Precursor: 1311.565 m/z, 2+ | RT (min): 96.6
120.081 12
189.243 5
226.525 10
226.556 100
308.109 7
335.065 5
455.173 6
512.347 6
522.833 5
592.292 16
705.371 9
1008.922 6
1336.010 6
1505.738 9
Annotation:
y6: 592.29
y7: 705.37
y15: 1505.74
b2: 308.11
b3: 455.17
F immonium: 120.08
Interpretation: FC(cam)FEGMEESGSEGLDELISSEAAK [0.60]
Precursor neutral mass: 2621.115 Da

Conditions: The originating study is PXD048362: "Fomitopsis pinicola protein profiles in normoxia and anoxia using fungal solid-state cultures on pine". Species: Fomitopsis pinicola. The digest was prepared with trypsin. Spectrometer: Orbitrap Exploris 480.